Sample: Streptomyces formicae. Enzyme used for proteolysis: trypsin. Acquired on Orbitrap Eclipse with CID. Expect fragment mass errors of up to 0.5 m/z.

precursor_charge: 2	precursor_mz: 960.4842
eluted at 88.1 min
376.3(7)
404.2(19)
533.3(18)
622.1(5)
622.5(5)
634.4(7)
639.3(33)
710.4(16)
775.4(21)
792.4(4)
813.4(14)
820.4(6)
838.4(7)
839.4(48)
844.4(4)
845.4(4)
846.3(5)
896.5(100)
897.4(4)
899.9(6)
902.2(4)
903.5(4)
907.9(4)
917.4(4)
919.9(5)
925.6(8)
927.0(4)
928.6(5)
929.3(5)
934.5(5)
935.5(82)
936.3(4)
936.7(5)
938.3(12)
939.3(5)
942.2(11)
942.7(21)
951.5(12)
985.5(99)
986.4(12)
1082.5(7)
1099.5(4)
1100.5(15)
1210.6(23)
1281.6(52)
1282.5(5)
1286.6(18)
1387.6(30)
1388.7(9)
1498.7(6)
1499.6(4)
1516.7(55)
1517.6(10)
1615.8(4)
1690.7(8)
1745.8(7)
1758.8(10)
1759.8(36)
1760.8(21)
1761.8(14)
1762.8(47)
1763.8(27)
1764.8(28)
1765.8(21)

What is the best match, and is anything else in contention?
- (+304.21)-VETWDFQAPGFYR	firm

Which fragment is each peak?
a1: 376.3
b1: 404.2
b2: 533.3
b3: 634.4
y5: 639.3
y6: 710.4
a4: 792.4
b4: 820.4
y7: 838.4
b5-H2O: 917.4
b5: 935.5
b5 M+1: 936.3
precursor-H2O++: 951.5
y8: 985.5
y8 M+1: 986.4
y9: 1100.5
b7: 1210.6
b8: 1281.6
b8 M+1: 1282.5
y10: 1286.6
y11: 1387.6
y11 M+1: 1388.7
y12-H2O: 1498.7
y12: 1516.7
y12 M+1: 1517.6
b12: 1745.8

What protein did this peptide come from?
N-acetyltransferase domain-containing protein (KY5_3338, A0A291QA08), residues 112 to 124.

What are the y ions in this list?
y5, y6, y7, y8, y9, y10, y11 and y12.

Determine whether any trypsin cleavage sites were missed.
No missed cleavages.